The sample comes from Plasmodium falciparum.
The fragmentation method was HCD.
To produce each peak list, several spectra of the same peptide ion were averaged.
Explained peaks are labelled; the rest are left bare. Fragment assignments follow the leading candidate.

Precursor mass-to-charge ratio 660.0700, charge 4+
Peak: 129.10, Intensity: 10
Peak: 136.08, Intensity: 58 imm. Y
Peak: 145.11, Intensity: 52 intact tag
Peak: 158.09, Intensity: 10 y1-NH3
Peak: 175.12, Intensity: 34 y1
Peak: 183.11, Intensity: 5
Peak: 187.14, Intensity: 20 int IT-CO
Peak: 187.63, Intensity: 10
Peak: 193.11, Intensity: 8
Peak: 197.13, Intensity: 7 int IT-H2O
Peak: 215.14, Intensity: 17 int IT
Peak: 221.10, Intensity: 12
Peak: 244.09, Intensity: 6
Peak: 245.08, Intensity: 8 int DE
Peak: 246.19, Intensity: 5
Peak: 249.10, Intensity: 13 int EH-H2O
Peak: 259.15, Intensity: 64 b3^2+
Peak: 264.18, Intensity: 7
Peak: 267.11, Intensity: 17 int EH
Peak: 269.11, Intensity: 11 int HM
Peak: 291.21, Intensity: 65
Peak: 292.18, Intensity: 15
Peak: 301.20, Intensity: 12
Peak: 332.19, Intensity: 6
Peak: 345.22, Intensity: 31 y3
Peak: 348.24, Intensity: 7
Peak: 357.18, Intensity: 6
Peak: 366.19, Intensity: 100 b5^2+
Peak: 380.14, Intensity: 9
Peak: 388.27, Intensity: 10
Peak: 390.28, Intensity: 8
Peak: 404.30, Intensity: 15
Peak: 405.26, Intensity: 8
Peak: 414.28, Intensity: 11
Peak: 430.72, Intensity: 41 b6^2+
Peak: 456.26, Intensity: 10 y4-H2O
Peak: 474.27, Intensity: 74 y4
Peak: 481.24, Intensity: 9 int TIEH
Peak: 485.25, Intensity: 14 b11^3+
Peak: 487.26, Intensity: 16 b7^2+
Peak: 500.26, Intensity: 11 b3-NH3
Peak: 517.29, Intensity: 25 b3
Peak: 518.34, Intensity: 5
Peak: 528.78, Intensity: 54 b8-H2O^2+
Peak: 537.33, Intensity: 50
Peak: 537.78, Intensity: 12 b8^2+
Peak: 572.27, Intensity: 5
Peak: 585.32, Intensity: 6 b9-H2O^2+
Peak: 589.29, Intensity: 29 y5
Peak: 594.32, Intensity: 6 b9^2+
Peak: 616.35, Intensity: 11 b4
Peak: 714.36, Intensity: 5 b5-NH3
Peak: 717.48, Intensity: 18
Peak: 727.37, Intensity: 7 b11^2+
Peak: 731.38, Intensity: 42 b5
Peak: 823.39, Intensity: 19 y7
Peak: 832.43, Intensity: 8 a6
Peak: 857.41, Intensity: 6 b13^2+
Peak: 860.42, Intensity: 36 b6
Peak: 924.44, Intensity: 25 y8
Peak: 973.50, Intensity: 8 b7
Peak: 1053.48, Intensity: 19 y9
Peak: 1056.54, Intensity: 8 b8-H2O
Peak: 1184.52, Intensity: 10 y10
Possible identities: {"(+144.10)-RTDVDEITIEHMETYADEGLR": "99%"}
Mods: an iTRAQ 4-plex tag on the N-terminus; Molecular formula: C108[13C]3H177N30[15N]O41S; Calculated monoisotopic mass: 2636.2510 Da; Order not shown by the fragments: R1-D3, E10-H11, Y15-A16, G19-L20